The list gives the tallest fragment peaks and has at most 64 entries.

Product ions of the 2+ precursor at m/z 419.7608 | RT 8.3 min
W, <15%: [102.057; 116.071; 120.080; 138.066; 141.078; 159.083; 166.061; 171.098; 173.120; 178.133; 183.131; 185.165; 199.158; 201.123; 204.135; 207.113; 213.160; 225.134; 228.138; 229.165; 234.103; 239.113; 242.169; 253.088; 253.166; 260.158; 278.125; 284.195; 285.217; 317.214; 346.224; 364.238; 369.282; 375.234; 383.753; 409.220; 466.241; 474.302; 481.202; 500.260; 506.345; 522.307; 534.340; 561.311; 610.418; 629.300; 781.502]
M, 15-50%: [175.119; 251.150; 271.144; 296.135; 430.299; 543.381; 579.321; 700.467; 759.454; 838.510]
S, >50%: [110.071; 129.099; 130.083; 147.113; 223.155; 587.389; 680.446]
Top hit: GTHILGIK [firm]
Modified residues: none
Formula: C38H67N11O10
Theoretical neutral mass: 837.5072 Da
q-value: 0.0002
Observed mass: 837.507 Da
Fragment ions: {"y1 +K": 147.113, "y3 +GI": 317.214, "y4 +L": 430.299, "y5 +I": 543.381, "y6 +H": 680.446, "y7 +T": 781.502, "b3 +GTH": 296.135, "b4 +I": 409.220, "b5 +L": 522.307, "b6 +G": 579.321, "b3-H2O": 278.125, "b6-H2O": 561.311, "precursor": 838.510, "int(ILG)": 284.195, "imm(H)": 110.071}

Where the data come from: Proteolysis was carried out with trypsin.